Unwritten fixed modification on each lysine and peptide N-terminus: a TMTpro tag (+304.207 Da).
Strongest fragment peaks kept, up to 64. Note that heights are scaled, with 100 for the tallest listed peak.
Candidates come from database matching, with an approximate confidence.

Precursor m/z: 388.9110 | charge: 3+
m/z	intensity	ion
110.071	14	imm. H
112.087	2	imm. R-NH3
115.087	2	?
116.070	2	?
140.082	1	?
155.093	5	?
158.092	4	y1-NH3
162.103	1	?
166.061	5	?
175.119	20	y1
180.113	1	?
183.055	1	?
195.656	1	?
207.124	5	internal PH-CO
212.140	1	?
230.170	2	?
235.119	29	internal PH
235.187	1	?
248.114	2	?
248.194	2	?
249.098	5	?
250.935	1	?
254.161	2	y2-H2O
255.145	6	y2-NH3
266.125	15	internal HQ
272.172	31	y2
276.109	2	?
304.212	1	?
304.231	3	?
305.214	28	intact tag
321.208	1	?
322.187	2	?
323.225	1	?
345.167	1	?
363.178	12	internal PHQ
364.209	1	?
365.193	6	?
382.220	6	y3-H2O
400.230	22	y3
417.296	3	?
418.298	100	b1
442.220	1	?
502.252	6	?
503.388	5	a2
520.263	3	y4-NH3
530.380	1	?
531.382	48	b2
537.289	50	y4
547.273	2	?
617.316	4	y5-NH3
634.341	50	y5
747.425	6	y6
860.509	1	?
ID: LLPHQPR
Confidence: 99%
Chemical formula: C47[13C]7H90N14[15N]2O12
Monoisotopic mass: 1163.7100 Da
Backbone bonds with an ion: 6 of 6
Species: Mus musculus
Precursor neutral mass: 1163.711 Da

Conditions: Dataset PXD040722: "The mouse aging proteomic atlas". Sample origin: Mus musculus. The sample: strain: C57BL/6J; genotype: wild type; mixed in run: ages 6, 15, 24 and 30 months. Protease: trypsin. Source instrument: Orbitrap Fusion Lumos.